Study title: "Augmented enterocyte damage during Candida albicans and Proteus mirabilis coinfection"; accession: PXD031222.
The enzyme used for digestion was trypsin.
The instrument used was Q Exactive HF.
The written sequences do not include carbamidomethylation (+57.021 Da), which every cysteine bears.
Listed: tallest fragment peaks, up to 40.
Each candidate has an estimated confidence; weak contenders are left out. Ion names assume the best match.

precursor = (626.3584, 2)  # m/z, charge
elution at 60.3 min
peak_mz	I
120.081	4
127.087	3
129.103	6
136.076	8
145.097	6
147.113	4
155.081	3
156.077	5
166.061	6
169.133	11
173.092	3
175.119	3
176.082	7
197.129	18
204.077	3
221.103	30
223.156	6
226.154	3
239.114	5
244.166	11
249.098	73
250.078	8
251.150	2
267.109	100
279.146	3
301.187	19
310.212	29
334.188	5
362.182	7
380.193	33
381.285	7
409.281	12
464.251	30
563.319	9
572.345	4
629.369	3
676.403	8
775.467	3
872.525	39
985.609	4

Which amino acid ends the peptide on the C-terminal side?
Lysine, symbol K.

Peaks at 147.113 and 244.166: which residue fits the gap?
The interval measures 97.053 and matches proline (P), residue mass 97.053.

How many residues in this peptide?
11 amino acid residues.

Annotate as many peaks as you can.
y1 +K at 147.113 | y2 +P at 244.166 | y3 +G at 301.187 | y4 +Y at 464.251 | y5 +V at 563.319 | y6 +L at 676.403 | y7 +V at 775.467 | y8 +P at 872.525 | y9 +I at 985.609 | b2 +EH at 267.109 | b3 +I at 380.193 | y1-H2O at 129.103 | y2-H2O at 226.154 | b2-H2O at 249.098 | b3-H2O at 362.182 | a2 at 239.114 | int. GP-CO at 127.087 | int. GP at 155.081 | int. PV-CO at 169.133 | int. PV at 197.129 | int. HI-CO at 223.156 | int. HI at 251.150 | int. IPV at 310.212 | int. PVLV at 409.281 | int. PVLVY at 572.345 | int. PVLVYG at 629.369 | immonium Y at 136.076

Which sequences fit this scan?
EHIPVLVYGPK
Match confidence: 0.99
Other possibilities: none found

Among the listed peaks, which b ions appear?
b2 and b3.

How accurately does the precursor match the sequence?
Calculated m/z: 626.3584; error: 0.0 ppm.